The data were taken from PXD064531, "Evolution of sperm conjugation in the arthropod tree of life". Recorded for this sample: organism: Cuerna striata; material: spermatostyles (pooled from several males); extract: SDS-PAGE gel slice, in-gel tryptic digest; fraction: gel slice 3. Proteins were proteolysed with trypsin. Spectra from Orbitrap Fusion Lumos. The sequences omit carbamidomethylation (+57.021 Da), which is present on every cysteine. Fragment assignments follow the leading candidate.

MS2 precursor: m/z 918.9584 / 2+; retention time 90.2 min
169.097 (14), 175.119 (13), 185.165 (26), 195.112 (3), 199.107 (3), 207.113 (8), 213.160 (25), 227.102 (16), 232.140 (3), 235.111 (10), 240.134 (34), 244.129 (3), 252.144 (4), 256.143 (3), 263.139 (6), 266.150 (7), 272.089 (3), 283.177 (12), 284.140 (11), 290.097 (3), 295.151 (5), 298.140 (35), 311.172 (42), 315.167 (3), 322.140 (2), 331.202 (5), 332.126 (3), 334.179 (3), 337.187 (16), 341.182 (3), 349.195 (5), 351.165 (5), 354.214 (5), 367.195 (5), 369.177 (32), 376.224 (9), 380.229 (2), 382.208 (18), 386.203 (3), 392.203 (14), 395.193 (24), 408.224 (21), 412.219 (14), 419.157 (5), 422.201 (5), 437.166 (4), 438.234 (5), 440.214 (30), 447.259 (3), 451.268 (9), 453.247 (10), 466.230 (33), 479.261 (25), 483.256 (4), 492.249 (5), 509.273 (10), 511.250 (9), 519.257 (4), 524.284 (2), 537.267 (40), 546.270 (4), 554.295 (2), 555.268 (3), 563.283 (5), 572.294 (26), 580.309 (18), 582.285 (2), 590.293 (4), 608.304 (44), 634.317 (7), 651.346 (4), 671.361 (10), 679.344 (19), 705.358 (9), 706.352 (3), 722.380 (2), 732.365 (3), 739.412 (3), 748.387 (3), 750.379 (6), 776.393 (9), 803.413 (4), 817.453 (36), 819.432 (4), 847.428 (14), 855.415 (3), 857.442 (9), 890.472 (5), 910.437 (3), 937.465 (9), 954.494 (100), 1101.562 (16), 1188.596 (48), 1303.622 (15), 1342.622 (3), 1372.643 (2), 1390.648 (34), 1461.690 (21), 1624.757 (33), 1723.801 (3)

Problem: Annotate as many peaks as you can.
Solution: 175.119 [y1]; 572.294 [y4]; 671.361 [y5]; 857.442 [y6]; 954.494 [y7]; 1101.562 [y8]; 1188.596 [y9]; 1303.622 [y10]; 1390.648 [y11]; 1461.690 [y12]; 1624.757 [y13]; 213.160 [b2]; 376.224 [b3]; 447.259 [b4]; 295.151 [y2-NH3]; 392.203 [y3-NH3]; 555.268 [y4-NH3]; 937.465 [y7-NH3]; 1372.643 [y11-H2O]; 185.165 [a2]; 910.437 [parent-NH3++]; 272.089 [SDS-H2O internal]; 290.097 [SDS internal]; 322.140 [YAS internal]; 437.166 [YASD internal]; 546.270 [PWVY internal]

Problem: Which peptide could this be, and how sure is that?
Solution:
  IVYASDSFPWVYPHR (0.99)